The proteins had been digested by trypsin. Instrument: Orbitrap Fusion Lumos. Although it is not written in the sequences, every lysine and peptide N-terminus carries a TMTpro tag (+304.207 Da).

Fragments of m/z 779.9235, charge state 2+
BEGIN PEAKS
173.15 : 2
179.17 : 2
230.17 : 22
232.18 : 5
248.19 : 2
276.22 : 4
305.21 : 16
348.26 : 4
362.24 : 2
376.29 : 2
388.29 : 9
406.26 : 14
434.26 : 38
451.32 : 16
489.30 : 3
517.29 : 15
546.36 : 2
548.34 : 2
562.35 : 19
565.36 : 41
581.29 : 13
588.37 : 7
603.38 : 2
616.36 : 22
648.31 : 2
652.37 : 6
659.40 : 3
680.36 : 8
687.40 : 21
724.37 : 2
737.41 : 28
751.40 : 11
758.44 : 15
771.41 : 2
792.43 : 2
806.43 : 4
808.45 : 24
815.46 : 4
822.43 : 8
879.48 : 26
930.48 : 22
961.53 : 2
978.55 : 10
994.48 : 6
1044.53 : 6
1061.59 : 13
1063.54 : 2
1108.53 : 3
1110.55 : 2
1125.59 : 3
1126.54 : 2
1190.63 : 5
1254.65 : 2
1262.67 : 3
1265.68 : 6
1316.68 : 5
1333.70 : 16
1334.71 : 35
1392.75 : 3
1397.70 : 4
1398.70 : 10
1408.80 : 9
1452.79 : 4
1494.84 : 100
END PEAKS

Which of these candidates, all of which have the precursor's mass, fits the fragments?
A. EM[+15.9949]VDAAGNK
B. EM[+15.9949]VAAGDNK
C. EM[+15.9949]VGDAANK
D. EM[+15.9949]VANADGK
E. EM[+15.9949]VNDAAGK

B.

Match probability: 99%
Peak assignments:
y2	565.36
b1	434.26
y4	737.41
y6	879.48
y5	808.45
b7-CH4SO	930.48
b3-CH4SO	616.36
b4-CH4SO	687.40
y1	451.32
intact tag	305.21
b2-CH4SO	517.29
b5-CH4SO	758.44
a1	406.26
b2	581.29
y8-CH4SO	1061.59
b4	751.40
y7	978.55
b3	680.36
b5	822.43
b7	994.48
b8-CH4SO	1044.53
a3	652.37
b6-CH4SO	815.46
y8	1125.59
b8	1108.53
y2-NH3	548.34
p-NH3++	771.41
y7-NH3	961.53